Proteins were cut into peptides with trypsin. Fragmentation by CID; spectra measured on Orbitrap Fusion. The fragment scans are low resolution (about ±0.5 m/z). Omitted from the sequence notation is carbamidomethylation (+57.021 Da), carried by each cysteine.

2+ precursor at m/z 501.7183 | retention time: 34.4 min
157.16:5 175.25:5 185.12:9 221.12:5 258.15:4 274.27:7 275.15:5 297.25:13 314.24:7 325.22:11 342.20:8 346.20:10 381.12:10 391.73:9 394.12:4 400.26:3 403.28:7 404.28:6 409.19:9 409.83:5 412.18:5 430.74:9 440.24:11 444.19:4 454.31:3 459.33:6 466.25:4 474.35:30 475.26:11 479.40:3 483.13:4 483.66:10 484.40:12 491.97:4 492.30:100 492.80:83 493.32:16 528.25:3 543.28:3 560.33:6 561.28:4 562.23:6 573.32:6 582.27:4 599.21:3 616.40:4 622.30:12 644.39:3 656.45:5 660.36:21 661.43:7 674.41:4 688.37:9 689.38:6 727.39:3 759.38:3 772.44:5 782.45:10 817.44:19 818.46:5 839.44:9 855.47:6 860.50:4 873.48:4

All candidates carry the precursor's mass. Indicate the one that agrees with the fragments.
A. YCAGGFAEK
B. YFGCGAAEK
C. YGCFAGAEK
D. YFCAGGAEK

It's C: YGCFAGAEK. In terms of matched b and y ions, the counts are 3 for A, 6 for B, 12 for C and 6 for D.

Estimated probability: 99%
Assignments: prec-H2O 2+ (492.30) | y6 (622.30) | y5 (475.26) | y7 (782.45) | b3 (381.12) | y8 (839.44) | y7 2+ (391.73) | b2 (221.12) | y2-H2O (258.15) | b5 (599.21) | b7 (727.39) | b4 (528.25)